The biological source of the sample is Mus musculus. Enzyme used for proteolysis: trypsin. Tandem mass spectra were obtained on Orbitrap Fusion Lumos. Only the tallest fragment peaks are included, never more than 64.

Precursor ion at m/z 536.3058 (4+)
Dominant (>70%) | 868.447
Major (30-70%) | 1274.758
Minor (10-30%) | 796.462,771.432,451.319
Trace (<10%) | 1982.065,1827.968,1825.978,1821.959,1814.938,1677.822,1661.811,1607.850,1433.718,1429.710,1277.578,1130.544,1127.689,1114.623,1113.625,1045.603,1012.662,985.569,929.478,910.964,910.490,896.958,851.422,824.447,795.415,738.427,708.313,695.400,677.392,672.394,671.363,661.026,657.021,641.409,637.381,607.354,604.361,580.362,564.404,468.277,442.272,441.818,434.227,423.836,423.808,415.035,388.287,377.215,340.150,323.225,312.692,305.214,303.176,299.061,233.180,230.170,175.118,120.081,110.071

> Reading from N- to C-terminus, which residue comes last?
Lysine [K].

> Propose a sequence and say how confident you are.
{"[+304.2071]-YREN[+0.9840]FDK[+304.2071]EK[+304.2071]": "high"}

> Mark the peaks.
120.081 → imm(F)
305.214 → whole tag
312.692 → b2²⁺
377.215 → b3²⁺
451.319 → y1
468.277 → b1
580.362 → y2
607.354 → b2-NH3
695.400 → y6²⁺
824.447 → internal FDK[+304.2071]E
851.422 → b4-NH3
868.447 → b4
1012.662 → y3
1127.689 → y4
1130.544 → b6
1274.758 → y5

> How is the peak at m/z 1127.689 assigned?
m/z 1127.689, ion y4, the last 4 residues (DKEK), charge 1+.

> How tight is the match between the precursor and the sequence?
Theory gives m/z 536.3057; the error is then +0.1 ppm.